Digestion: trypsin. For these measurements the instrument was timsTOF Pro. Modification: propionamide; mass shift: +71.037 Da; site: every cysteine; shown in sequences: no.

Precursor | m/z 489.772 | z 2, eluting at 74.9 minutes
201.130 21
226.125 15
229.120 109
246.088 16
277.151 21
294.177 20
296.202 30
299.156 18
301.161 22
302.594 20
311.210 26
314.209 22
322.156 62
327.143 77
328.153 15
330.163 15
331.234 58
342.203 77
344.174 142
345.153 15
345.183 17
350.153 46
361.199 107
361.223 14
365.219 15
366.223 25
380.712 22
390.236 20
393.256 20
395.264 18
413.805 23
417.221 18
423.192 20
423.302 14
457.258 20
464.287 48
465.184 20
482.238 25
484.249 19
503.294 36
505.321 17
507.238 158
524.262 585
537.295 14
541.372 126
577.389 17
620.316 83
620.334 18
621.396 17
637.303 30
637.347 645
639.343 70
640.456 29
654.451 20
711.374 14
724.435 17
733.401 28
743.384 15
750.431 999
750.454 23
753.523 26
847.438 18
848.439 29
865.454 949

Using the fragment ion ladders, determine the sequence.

From precursor m/z 489.772 and charge 2+, the neutral mass comes to 977.529 Da.

y ladder as read from the C-terminus, with water plus a proton (19.018) as the base:
y2 361.199: +342.181 = a gap that fits R + W (order open)
y3 524.262: +163.063 = Y
y4 637.347: +113.085 = L/I
y5 750.431: +113.084 = L/I
y6 865.454: +115.023 = D
MH+ minus the last y ion: 113.08 = L/I

b series | from N-terminus | start H+ (1.007):
b2 229.120: +228.113 = a gap that fits D + L/I, or E + V, or M + P (order open)
b3 342.203: +113.083 = L/I

Result: LDLLY[gap 342.181], incomplete where a mass is shown. Each L may be isoleucine.

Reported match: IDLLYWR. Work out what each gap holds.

WR accounts for the 342.181 gap (calc. 342.180).
Total: 977.533 Da calculated, 977.529 Da from the precursor.

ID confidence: 99%
Ion assignments: 229.120 is b2, 314.209 is a3, 322.156 is internal YW-28, 342.203 is b3, 344.174 is y2-17, 350.153 is internal YW, 361.199 is y2, 390.236 is internal LLY, 507.238 is y3-17, 524.262 is y3, 620.316 is y4-17, 637.347 is y4, 733.401 is y5-17, 750.431 is y5, 848.439 is y6-17, 865.454 is y6